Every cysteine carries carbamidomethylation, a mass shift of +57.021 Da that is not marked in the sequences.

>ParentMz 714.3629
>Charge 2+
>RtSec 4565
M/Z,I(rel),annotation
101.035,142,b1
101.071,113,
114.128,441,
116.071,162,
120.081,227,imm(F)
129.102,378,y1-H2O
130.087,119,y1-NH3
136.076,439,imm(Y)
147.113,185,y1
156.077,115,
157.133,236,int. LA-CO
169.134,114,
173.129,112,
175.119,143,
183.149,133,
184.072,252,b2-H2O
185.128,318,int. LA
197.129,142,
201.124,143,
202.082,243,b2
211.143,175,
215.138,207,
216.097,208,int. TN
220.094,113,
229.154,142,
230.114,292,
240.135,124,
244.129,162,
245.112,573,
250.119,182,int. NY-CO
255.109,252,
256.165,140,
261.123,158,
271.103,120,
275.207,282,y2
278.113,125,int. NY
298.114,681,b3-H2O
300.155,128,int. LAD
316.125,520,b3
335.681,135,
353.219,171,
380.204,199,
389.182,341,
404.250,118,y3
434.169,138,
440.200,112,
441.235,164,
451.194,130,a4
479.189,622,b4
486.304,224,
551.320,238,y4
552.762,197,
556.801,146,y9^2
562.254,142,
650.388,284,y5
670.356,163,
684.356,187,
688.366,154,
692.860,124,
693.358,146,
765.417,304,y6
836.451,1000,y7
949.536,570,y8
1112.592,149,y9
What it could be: {"[Carbamyl]-GTNYLADVFEKK": "99%"}
Calculated mass: 1426.7092 Da
Precursor error: +1.4 ppm
Cleavages seen: 11 of 11
Species: Homo sapiens
Neutral mass: 1426.711 Da
Residues whose order the peaks leave open: none

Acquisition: Organism: Homo sapiens. Digestion of the proteins employed trypsin. Fragmentation used: HCD.